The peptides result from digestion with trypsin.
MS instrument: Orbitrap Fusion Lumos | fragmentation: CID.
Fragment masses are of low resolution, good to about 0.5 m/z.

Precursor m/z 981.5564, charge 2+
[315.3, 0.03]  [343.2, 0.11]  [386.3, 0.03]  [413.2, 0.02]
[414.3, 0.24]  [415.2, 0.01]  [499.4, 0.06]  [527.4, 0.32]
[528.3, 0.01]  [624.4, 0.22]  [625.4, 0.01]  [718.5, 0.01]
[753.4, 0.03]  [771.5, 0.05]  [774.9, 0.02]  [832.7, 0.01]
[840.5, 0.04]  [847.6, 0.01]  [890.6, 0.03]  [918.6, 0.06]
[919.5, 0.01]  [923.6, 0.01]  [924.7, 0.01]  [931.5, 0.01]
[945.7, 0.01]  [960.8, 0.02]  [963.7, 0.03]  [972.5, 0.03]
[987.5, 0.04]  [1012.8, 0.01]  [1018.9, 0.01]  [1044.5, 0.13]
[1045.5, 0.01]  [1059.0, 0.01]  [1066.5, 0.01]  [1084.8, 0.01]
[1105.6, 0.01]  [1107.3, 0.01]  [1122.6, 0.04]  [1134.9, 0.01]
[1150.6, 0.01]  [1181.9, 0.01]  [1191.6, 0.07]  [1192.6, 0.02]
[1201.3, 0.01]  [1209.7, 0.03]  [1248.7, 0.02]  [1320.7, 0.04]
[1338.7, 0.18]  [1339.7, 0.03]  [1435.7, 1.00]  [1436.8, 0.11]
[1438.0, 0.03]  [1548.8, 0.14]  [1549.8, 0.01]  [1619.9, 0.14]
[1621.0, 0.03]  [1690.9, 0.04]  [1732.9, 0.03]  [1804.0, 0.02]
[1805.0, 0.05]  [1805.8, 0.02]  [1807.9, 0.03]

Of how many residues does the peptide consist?
Residues: 16.

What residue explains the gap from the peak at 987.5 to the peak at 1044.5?
They sit 57.0 apart, and that matches glycine (G) (residue mass 57.0).

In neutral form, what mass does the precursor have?
The expression (m/z − 1.00728) × 2 evaluates to 1961.098 Da.

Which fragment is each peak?
840.5 y8, 987.5 y9 +F, 1044.5 y10 +G, 1435.7 y13 +PFF, 1548.8 y14 +L, 771.5 b5, 918.6 b6 +F, 1122.6 b8 +GF, 1209.7 b9 +S, 1690.9 b14, 315.3 a1, 386.3 a2, 499.4 a3, 890.6 a6, 343.2 y3 or b1, 414.3 b2 or y4, 527.4 y5 or b3, 624.4 y6 or b4, 1338.7 y12 or b10, 1619.9 y15 or b13, 972.5 parent-H2O 2+, 919.5 b6 isotope, 1045.5 y10 isotope, 1436.8 y13 isotope, 1549.8 y14 isotope

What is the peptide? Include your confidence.
  (tmt)-LALPFFGFSEPLAAPR (prob. 99%)

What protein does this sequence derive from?
Ubiquitin-like modifier-activating enzyme 1 (UBA1, P22314), residues 929 to 944.